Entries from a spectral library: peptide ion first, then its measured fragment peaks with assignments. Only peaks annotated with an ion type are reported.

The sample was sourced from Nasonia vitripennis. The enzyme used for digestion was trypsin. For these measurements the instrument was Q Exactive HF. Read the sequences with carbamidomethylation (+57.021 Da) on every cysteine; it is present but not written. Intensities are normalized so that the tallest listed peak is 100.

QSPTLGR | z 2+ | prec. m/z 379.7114
70.066 → 46 <immonium P>; 74.060 → 3 <immonium T>; 84.045 → 12 <immonium Q-NH3>; 86.097 → 100 <immonium L/I>
101.071 → 11 <a1>; 112.087 → 3 <immonium R-NH3>; 158.092 → 3 <y1-NH3>; 171.112 → 9 <int. LG>
175.119 → 23 <y1>; 181.097 → 3 <int. PT-H2O>; 188.103 → 21 <a2>; 198.087 → 35 <b2-H2O>
199.072 → 12 <b2-NH3>; 199.107 → 9 <int. PT>; 216.098 → 13 <b2>; 232.140 → 28 <y2>
272.166 → 67 <y5^2>; 345.221 → 33 <y3>; 370.705 → 52 <precursor-H2O^2>; 397.171 → 3 <b4-NH3>
446.273 → 23 <y4>; 543.324 → 73 <y5>; 630.354 → 3 <y6>
Confidence in the match: near certain, 99%

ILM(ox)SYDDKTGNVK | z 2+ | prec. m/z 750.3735
129.102 → 100 <y1-H2O>; 130.087 → 21 <y1-NH3>; 136.076 → 9 <immonium Y>; 147.113 → 35 <y1>
199.180 → 63 <a2>; 227.175 → 40 <b2>; 374.213 → 22 <b3>; 518.292 → 7 <y5>
637.289 → 62 <y11^2>; 646.390 → 19 <y6>; 693.833 → 37 <y12^2>; 718.374 → 37 <precursor-CH4SO^2>
741.375 → 27 <precursor-H2O^2>; 761.419 → 19 <y7>; 876.443 → 39 <y8>; 1039.504 → 29 <y9>
1108.543 → 7 <y10-H2O>; 1126.540 → 58 <y10>; 1209.570 → 28 <y11-CH4SO>; 1273.563 → 28 <y11>
Confidence in the match: near certain, 99%

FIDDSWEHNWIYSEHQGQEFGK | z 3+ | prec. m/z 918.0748
204.134 → 20 <y2>; 233.165 → 100 <a2>; 261.159 → 22 <b2>; 351.202 → 21 <y3>
376.185 → 11 <b3>; 465.724 → 15 <y8^2>; 480.245 → 9 <y4>; 491.212 → 8 <b4>
573.759 → 7 <y10^2>; 578.244 → 7 <b5>; 655.289 → 11 <y11^2>; 665.324 → 30 <y6>
775.371 → 6 <y7-H2O>; 776.354 → 13 <y7-NH3>; 793.380 → 25 <y7>; 831.354 → 8 <y20^3>
831.689 → 17 <y20^3 13C>; 861.888 → 9 <y14^2>; 869.049 → 9 <y21^3>; 912.402 → 10 <precursor-NH3^3>
930.435 → 41 <y8>; 994.942 → 12 <y16^2>; 1030.425 → 8 <b8>; 1059.479 → 12 <y9>
1087.995 → 9 <y17^2>; 1128.500 → 7 <y10-H2O>; 1131.511 → 14 <y18^2>; 1144.470 → 11 <b9>
1146.511 → 31 <y10>; 1189.019 → 11 <y19^2>; 1201.513 → 11 <b19^2>; 1237.541 → 9 <y20-H2O^2>
1238.035 → 15 <y20-NH3^2>; 1246.533 → 52 <y20^2>; 1292.556 → 8 <y11-NH3>; 1309.582 → 48 <y11>
1312.553 → 6 <b10-H2O>; 1330.557 → 13 <b10>; 1422.659 → 13 <y12>; 1443.642 → 11 <b11>
1608.738 → 10 <y13>; 1722.757 → 6 <y14>
Confidence in the match: near certain, 99%